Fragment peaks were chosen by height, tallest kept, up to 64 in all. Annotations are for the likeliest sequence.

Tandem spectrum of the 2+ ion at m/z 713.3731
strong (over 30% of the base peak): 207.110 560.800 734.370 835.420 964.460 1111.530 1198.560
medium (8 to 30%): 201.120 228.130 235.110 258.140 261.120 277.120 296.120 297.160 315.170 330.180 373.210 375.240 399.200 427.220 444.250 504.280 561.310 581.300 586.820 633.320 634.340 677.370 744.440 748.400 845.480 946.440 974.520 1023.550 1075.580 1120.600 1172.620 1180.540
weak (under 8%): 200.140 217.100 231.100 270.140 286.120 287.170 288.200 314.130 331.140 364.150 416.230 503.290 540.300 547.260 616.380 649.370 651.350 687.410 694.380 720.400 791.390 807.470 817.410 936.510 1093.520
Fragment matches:
258.14: y2-H2O
373.21: y3
427.22: y4-NH3
444.25: y4
560.80: y10²⁺
581.30: y5
634.34: y11²⁺
677.37: y6-NH3
694.38: y6
807.47: y7
936.51: y8
1023.55: y9
1120.60: y10
Rank 1: SAFPSELLHAPEK, confident, 99%
Monoisotopic mass: 1424.7300 Da; Explained intensity: 19%; Bonds covered: 9 of 12; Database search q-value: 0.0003; Neutral mass: 1424.732 Da; Termini: one end was not made by the enzyme

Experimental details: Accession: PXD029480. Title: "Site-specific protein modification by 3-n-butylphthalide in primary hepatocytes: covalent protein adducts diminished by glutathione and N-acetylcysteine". Sampled organism(s): Rattus norvegicus. The proteins underwent trypsin digestion. Measurements were performed with Q Exactive HF-X as the instrument.